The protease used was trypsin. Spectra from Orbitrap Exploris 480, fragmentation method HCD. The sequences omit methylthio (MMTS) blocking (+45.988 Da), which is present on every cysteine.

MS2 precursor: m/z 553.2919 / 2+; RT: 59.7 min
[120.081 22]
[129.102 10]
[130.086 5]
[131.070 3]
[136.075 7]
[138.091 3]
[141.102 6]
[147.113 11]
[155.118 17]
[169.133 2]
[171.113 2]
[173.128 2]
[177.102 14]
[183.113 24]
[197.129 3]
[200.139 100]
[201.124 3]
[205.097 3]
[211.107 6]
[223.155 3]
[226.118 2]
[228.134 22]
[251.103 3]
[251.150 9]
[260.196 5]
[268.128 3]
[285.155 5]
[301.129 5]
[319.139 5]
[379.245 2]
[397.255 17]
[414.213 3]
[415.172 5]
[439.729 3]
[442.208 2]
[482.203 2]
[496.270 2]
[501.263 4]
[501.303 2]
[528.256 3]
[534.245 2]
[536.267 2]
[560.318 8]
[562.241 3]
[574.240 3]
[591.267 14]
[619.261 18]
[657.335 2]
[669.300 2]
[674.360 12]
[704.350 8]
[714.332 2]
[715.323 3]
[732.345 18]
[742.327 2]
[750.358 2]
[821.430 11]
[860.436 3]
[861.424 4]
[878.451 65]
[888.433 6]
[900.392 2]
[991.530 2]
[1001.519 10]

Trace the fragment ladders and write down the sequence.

Precursor: m/z 553.2919; charge: 2+; neutral mass: 1104.569 Da.

Take water plus a proton (19.018) as the start and read the y series from the C-terminus:
y1 147.113: +128.095 = K
y2 260.196: +113.083 = L/I
y3 397.255: +137.059 = H
y4 560.318: +163.063 = Y
y5 674.360: +114.042 = N
y6 821.430: +147.070 = F
y7 878.451: +57.021 = G
y8 991.530: +113.079 = L/I
Last y ion to MH+: 114.05 = N

Reading the b ions from the N-terminus, with a proton (1.007) as the start:
b2 228.134: +227.127 = a mass that would fit A + R, or L/I + N, or Q + V
b3 285.155: +57.021 = G

Match: NLGFNYHLK, calculated mass 1104.572 Da. Telling L from I takes more than these masses.

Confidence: very strong
Peak identities: {"120.081": "imm(F)", "129.102": "y1-H2O", "130.086": "y1-NH3", "136.075": "imm(Y)", "147.113": "y1", "171.113": "int. LG", "177.102": "int. GF-CO", "200.139": "a2", "205.097": "int. GF", "211.107": "b2-NH3", "223.155": "int. HL-CO", "228.134": "b2", "251.150": "int. HL", "260.196": "y2", "268.128": "b3-NH3", "285.155": "b3", "301.129": "int. YH", "319.139": "int. GFN", "379.245": "y3-H2O", "397.255": "y3", "414.213": "b4-H2O", "415.172": "int. NYH", "439.729": "y7++", "482.203": "int. GFNY", "496.270": "y8++", "528.256": "b5-H2O", "560.318": "y4", "562.241": "int. FNYH", "657.335": "y5-NH3", "674.360": "y5", "821.430": "y6", "861.424": "y7-NH3", "878.451": "y7", "991.530": "y8"}